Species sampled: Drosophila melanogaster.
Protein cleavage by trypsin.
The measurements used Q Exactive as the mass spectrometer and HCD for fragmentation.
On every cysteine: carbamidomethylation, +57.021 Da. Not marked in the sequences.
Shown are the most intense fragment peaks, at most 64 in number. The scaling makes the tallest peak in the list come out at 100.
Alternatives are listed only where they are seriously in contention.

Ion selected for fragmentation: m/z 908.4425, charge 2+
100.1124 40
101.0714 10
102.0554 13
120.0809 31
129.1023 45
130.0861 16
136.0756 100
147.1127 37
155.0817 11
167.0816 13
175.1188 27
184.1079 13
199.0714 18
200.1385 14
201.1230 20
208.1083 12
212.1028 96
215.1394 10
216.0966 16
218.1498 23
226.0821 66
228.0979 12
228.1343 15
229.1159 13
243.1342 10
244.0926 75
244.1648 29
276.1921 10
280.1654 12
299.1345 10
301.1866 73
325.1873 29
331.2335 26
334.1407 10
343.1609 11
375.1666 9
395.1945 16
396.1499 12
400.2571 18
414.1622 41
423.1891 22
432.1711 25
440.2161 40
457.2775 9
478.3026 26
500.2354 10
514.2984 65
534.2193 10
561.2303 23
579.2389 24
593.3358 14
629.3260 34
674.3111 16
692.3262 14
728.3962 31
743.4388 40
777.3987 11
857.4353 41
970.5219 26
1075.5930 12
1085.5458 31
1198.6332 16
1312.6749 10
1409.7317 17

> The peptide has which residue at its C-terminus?
K = lysine.

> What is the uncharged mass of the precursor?
Using (m/z − 1.00728) × 2, the mass is 1814.870 Da.

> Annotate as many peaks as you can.
147.1127 -> y1+ +K; 244.1648 -> y2+ +P; 301.1866 -> y3+ +G; 400.2571 -> y4+ +V; 457.2775 -> y5+ +G; 514.2984 -> y6+ +G; 629.3260 -> y7+ +D; 728.3962 -> y8+ +V; 857.4353 -> y9+ +E; 970.5219 -> y10+ +I; 1085.5458 -> y11+ +D; 1198.6332 -> y12+ +L; 1312.6749 -> y13+ +N; 1409.7317 -> y14+ +P; 244.0926 -> b2+ +EN; 129.1023 -> y1-H2O+; 130.0861 -> y1-NH3+; 226.0821 -> b2-H2O+; 102.0554 -> a1+; 216.0966 -> a2+; 155.0817 -> internal GP; 184.1079 -> internal PN-CO; 200.1385 -> internal NL-CO; 212.1028 -> internal PN; 215.1394 -> internal IE-CO; 228.1343 -> internal NL; 243.1342 -> internal IE; 325.1873 -> internal PNL; 343.1609 -> internal NLD; 375.1666 -> internal NYP; 440.2161 -> internal PNLD; 136.0756 -> Y immonium

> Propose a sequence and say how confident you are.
{"ENYPNLDIEVDGGVGPK": "99%"}

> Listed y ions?
y1, y2, y3, y4, y5, y6, y7, y8, y9, y10, y11, y12, y13 and y14.

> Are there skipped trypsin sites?
None.

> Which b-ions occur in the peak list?
b2.

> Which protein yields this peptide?
Ribulose-phosphate 3-epimerase (Rpe, Q95RV5), residues 164 to 180.